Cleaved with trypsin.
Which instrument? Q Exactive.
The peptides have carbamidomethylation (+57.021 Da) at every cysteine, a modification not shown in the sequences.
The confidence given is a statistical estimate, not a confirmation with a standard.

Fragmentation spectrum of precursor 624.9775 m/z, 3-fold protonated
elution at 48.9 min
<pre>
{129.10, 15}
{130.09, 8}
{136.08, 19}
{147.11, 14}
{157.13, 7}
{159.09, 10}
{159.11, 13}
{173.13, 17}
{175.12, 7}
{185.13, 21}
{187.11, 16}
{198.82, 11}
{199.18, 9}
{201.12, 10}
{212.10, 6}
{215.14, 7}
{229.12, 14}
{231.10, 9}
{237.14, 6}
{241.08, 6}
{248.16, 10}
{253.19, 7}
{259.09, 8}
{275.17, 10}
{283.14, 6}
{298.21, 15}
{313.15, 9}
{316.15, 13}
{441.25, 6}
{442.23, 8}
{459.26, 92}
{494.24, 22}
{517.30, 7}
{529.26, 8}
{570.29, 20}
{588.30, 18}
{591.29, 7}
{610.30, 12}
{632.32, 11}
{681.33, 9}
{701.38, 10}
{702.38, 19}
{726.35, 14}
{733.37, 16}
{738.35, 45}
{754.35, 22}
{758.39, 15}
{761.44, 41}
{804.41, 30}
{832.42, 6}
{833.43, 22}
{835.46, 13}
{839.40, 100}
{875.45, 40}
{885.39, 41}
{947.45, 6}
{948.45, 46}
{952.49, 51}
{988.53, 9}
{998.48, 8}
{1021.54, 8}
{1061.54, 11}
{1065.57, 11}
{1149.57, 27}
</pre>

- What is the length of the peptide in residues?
  It contains 17 residues.

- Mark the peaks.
  y1 at 147.11 | y3 at 275.17 | y5 at 517.30 | y6 at 632.32 | y7 at 733.37 | y8 at 804.41 | y9 at 875.45 | y10 at 988.53 | b2 at 237.14 | b4 at 494.24 | b5 at 591.29 | b6 at 754.35 | b7 at 885.39 | b8 at 998.48 | y1-H2O at 129.10 | y1-NH3 at 130.09 | y2-NH3 at 201.12 | b13-H2O^2 at 726.35 | imm(Y) at 136.08

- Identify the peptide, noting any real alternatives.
  1. VHEQPYMIAATDLEGAK [0.99]
Likely interfering peptide: IAIITGASSGFGR/2 at m/z 625.35, with y1 at 175.12 | b2 at 185.13 | b3 at 298.21 | y6 at 610.30 | y7 at 681.33 | y8 at 738.35 | y9 at 839.40 | y10 at 952.49 | y11 at 1065.57